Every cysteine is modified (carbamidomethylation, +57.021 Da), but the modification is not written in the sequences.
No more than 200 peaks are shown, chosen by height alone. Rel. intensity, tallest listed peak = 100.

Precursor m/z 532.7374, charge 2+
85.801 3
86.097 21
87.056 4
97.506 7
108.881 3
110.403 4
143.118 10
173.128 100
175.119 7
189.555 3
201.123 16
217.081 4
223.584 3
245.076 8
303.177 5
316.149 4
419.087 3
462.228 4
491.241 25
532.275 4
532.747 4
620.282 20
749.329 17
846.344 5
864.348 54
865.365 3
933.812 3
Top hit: SLDEEGMQR (99%)
Modifications: none; Formula: C41H69N13O18S; Precursor mass error: -0.2 ppm; Intensity explained: 83%; Bonds covered: 6 of 8; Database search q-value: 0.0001; Neutral mass: 1063.460 Da; Stretches of unproven order: S1-L2, G6-M7
Identified fragments: imm L/I at 86.097, a2 at 173.128, y1 at 175.119, b2 at 201.123, internal DE-CO at 217.081, internal DE at 245.076, y2 at 303.177, b3 at 316.149, y4 at 491.241, y5 at 620.282, y6 at 749.329, y7-H2O at 846.344, y7 at 864.348

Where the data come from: Organisms in this study: Leishmania tarentolae and Trypanosoma cruzi cruzi. Enzyme: trypsin. The peptides were measured on Q Exactive.